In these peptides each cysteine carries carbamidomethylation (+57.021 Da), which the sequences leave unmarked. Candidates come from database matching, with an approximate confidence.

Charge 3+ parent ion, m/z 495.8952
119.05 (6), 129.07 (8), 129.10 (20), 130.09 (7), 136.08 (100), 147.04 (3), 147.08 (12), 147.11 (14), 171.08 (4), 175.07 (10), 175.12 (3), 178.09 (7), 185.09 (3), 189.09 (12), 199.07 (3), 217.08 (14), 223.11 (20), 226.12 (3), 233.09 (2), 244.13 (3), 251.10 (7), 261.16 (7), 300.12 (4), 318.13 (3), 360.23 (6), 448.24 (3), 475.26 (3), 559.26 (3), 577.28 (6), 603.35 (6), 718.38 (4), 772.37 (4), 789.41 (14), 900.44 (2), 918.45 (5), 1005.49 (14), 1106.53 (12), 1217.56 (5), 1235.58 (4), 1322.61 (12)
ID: YSETSEADKDVNK - 99%
Elemental formula: C61H96N16O27; Calculated monoisotopic mass: 1484.6631 Da; Precursor mass error: +0.5 ppm; Share of listed intensity explained: 81%; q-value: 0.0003; Protein's organism: Saccharomyces cerevisiae; Measured neutral mass: 1484.664 Da
Fragment matches:
m/z 136.08: Y immonium
m/z 129.10: y1-H2O
m/z 223.11: a2
m/z 789.41: y7
m/z 1005.49: y9
m/z 147.11: y1
m/z 217.08: internal SE
m/z 1106.53: y10
m/z 189.09: internal TS
m/z 1322.61: y12
m/z 261.16: y2
m/z 130.09: y1-NH3
m/z 251.10: b2
m/z 603.35: y5
m/z 360.23: y3
m/z 1217.56: y11-H2O
m/z 918.45: y8
m/z 718.38: y6
m/z 300.12: internal SET-H2O
m/z 171.08: internal TS-H2O
m/z 1235.58: y11
m/z 318.13: internal SET
m/z 199.07: internal SE-H2O
m/z 244.13: y2-NH3
m/z 900.44: y8-H2O
m/z 233.09: b2-H2O

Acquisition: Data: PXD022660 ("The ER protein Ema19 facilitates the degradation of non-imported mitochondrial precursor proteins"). The study's record names Chlamydomonas reinhardtii and Saccharomyces cerevisiae. Sample details: material: cell lysate; medium: full medium with 2% glucose; extract: GFP-Trap co-immunoprecipitation, on-bead tryptic digest. Protease: trypsin. Data were collected on Q Exactive HF. Fragment m/z values are singly charged equivalents where a charge could be assigned, and as recorded otherwise.